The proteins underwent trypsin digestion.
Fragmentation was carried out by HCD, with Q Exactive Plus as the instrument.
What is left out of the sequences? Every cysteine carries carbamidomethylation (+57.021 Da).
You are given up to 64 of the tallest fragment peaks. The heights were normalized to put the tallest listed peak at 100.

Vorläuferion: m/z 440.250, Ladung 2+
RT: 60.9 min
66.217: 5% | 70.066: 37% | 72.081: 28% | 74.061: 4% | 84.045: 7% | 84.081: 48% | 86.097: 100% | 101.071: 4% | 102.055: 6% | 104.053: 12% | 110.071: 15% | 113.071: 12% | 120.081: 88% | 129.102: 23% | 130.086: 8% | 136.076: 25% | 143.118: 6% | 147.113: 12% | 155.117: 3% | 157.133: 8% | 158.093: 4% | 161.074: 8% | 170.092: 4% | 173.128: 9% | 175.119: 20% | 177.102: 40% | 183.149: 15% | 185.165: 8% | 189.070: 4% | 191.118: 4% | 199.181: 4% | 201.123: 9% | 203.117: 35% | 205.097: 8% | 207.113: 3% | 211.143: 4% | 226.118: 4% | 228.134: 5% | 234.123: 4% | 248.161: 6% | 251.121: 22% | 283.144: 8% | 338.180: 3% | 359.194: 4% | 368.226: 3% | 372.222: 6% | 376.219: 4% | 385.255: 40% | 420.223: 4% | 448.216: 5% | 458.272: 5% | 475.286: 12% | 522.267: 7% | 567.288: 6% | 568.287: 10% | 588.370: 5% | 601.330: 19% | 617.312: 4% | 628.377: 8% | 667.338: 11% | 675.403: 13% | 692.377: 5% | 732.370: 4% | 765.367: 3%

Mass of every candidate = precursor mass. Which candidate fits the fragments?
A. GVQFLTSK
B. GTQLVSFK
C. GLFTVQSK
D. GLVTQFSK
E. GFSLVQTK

Candidate E: GFSLVQTK. Per candidate, the matched b and y ions number 1 for A, 1 for B, 1 for C, 1 for D and 7 for E.

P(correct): 99%
Annotated peaks: 86.097 immonium L/I, 120.081 immonium F, 84.081 immonium K-NH3, 177.102 a(2), 72.081 immonium V, 129.102 y(1)-H2O, 675.403 y(6), 475.286 y(4), 147.113 y(1), 130.086 y(1)-NH3, 205.097 b(2), 84.045 immonium Q-NH3, 248.161 y(2), 588.370 y(5), 101.071 immonium Q, 359.194 y(3)-NH3, 376.219 y(3), 74.061 immonium T